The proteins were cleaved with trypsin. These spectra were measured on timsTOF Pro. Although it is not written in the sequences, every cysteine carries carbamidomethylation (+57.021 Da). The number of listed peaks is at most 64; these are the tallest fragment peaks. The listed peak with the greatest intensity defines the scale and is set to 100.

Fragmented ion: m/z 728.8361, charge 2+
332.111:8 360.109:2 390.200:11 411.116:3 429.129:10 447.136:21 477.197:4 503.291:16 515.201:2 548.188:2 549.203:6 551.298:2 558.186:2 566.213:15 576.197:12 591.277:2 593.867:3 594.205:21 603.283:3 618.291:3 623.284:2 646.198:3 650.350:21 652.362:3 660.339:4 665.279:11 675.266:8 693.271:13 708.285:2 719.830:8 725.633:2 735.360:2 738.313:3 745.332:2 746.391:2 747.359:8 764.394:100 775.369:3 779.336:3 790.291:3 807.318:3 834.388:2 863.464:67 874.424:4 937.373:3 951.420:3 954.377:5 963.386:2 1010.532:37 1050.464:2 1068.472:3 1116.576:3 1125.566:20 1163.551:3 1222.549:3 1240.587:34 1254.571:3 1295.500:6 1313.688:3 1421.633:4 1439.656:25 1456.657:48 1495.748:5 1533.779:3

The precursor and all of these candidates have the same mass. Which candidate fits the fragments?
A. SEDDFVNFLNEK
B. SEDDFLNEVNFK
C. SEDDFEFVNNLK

(A)

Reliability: confident, 99%
Fragment ions:
332.11  b3
390.20  y3
429.13  b4-H2O
447.14  b4
477.20  DDFV internal
566.21  a5
576.20  b5-H2O
594.21  b5
650.35  y5
665.28  a6
675.27  b6-H2O
693.27  b6
719.83  prec-H2O++
746.39  y6-H2O
747.36  y6-NH3
764.39  y6
790.29  b7-NH3
807.32  b7
863.46  y7
954.38  b8
1010.53  y8
1125.57  y9
1240.59  y10
1456.66  prec